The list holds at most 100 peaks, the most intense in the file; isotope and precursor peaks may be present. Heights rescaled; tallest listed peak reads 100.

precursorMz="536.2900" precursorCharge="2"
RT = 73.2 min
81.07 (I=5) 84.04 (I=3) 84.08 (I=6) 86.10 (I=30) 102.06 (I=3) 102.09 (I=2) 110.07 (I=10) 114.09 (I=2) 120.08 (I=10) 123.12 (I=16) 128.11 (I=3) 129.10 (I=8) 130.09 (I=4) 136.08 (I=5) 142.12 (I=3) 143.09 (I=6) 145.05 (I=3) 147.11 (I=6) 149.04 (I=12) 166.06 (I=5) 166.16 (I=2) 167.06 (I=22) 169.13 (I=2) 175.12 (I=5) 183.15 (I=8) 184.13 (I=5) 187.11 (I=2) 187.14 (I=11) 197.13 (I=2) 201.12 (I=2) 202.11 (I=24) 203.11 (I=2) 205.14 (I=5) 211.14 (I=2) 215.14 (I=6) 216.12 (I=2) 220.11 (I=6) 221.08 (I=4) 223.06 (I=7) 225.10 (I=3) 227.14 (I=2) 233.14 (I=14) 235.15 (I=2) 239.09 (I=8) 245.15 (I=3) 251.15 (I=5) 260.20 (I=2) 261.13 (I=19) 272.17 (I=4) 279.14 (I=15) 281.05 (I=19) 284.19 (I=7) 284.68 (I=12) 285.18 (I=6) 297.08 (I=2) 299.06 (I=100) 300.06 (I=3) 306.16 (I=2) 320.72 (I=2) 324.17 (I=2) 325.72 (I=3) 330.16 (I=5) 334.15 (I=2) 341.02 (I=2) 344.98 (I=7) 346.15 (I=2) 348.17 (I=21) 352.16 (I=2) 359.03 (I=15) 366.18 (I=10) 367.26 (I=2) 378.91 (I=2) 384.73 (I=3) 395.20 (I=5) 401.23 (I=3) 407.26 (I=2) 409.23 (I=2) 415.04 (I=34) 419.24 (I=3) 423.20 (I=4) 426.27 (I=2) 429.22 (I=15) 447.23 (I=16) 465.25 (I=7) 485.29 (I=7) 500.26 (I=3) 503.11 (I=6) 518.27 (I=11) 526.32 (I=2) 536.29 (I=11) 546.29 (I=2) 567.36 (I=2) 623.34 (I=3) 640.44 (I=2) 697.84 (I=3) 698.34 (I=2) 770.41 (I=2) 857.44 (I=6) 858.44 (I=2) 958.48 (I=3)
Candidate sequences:
1) ITSFSEFIK (confidence 90%)
Chemical formula: C51H78N10O15; Monoisotopic mass: 1070.5648 Da; Mass error: +0.6 ppm; Explained intensity: 18%; Species: Mus musculus; Stretches of unproven order: S5-E6
Ion assignments: immonium L/I 86.10; y(7)²⁺ 429.22; precursor²⁺ 536.29; a(2) 187.14; immonium F 120.08; y(1)-H2O 129.10; immonium K-NH3 84.08; y(7) 857.44; y(1) 147.11; b(2) 215.14; y(1)-NH3 130.09; y(8) 958.48; y(5) 623.34; immonium E 102.06; immonium E-H2O 84.04; b(2)-H2O 197.13; y(6) 770.41; y(2) 260.20; y(3) 407.26

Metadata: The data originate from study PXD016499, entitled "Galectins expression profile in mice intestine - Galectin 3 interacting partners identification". Taxon: Mus musculus. The sample: strain: C57BL/6; material: jejunum enterocytes. Proteins were subjected to digestion with trypsin. MS/MS fragmentation: HCD.